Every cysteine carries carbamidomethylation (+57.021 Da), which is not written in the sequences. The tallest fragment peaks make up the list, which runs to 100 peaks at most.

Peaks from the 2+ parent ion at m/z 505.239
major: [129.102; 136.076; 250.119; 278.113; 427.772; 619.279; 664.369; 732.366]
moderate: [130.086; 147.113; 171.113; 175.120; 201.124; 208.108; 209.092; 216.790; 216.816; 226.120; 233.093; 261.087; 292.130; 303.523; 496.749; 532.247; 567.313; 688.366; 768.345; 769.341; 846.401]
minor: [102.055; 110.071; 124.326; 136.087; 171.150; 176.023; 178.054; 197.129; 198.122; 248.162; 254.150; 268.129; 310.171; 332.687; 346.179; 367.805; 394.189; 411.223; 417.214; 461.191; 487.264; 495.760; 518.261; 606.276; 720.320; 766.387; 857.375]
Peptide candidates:
1. YNISQNDR | 99%
Modifications: none; Calculated monoisotopic mass: 1008.4625 Da; Bond coverage: 7 of 7; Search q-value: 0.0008; From protein: F5/8 type C domain-containing protein (DFP98_1287, A0A3D9IK55); Location: 365-372; Precursor neutral mass: 1008.463 Da
Fragment ions:
* 175.120 = y1 +R
* 532.247 = y4 +QND
* 619.279 = y5 +S
* 732.366 = y6 +I
* 846.401 = y7 +N
* 278.113 = b2 +YN
* 606.276 = b5 +ISQ
* 720.320 = b6 +N
* 261.087 = b2-NH3
* 250.119 = a2
* 136.076 = immonium Y

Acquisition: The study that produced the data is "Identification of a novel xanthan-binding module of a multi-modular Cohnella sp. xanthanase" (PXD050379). Origin (species): Cohnella sp. The sample: strain: 56 VKM B-36720; genome: JAZDQE000000000; material: culture supernatant (secretome); extract: in-gel tryptic digest. The proteins were cleaved with trypsin. The measurements used Q Exactive HF as the mass spectrometer and HCD for fragmentation.